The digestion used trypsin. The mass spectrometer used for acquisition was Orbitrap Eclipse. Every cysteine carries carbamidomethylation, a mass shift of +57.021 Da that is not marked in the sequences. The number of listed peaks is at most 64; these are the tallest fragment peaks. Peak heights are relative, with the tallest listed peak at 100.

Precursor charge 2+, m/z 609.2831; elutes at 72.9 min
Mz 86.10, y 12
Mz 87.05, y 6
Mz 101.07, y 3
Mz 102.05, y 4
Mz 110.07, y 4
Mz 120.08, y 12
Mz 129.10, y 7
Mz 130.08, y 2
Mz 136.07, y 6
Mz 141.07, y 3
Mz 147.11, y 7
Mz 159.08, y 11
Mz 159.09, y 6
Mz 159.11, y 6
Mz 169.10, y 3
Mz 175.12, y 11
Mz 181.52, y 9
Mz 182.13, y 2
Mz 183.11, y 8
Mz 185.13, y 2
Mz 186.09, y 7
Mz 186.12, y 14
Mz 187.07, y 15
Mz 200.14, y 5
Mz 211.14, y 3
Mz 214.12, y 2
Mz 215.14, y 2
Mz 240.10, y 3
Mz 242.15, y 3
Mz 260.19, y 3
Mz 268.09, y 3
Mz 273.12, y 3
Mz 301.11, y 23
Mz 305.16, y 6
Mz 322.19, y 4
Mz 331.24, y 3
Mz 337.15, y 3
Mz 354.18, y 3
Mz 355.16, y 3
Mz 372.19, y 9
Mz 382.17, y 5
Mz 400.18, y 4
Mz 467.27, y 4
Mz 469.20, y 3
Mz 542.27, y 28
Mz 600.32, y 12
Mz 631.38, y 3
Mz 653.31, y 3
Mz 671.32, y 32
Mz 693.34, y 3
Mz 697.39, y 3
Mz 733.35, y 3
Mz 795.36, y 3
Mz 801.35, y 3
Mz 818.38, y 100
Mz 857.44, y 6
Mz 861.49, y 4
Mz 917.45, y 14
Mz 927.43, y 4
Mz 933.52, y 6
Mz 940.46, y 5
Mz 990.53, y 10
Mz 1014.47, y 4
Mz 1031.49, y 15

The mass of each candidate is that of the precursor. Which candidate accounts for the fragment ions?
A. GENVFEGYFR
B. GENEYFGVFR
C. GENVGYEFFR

Candidate A: GENVFEGYFR. Tally of matched b and y ions: 10 for A, 6 for B and 8 for C.

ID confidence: near certain
Peak identities: [(87.05, "N immonium"), (102.05, "E immonium"), (120.08, "F immonium"), (136.07, "Y immonium"), (159.08, "a2"), (175.12, "y1"), (187.07, "b2"), (273.12, "a3"), (301.11, "b3"), (305.16, "y2-NH3"), (322.19, "y2"), (372.19, "a4"), (382.17, "b4-H2O"), (400.18, "b4"), (542.27, "y4"), (653.31, "y5-H2O"), (671.32, "y5"), (801.35, "y6-NH3"), (818.38, "y6"), (917.45, "y7"), (1014.47, "y8-NH3"), (1031.49, "y8")]